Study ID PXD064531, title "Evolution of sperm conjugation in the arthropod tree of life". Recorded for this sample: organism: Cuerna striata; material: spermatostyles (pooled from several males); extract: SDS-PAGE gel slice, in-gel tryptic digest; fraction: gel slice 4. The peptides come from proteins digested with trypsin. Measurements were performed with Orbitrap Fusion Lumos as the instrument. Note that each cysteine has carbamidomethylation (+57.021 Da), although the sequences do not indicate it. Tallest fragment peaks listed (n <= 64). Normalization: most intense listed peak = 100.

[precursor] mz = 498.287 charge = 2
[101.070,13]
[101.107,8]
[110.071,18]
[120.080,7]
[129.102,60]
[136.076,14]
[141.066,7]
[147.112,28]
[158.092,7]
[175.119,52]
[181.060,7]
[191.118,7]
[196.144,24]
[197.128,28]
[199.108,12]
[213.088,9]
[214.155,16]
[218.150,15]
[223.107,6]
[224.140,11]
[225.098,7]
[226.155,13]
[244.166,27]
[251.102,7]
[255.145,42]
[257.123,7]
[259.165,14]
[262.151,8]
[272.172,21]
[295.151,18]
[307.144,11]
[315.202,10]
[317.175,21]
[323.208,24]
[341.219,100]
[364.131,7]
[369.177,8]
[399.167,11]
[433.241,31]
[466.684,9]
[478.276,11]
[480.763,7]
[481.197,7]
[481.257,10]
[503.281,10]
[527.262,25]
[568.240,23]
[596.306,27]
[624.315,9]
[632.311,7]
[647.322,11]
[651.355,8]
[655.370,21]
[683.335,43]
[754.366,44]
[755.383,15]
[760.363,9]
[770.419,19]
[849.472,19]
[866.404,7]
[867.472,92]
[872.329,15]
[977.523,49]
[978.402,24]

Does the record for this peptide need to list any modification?
No.

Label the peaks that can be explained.
147.112: y1 +K, 244.166: y2 +P, 341.219: y3 +P, 770.419: y6 +DWK, 867.472: y7 +P, 226.155: b2 +KP, 527.262: b4 +DW, 129.102: y1-H2O, 323.208: y3-H2O, 101.107: a1, 399.167: int(PDW), 624.315: int(PDWKP)

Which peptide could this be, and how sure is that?
KPDWKPPK
Confidence: 0.99

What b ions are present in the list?
b2 and b4.

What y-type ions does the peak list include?
y1, y2, y3, y6 and y7.

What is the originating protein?
TspO/MBR-related protein (g.23953, A0A1B6GB01, Cuerna arida), residues 38 to 45.

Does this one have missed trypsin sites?
No missed cleavages.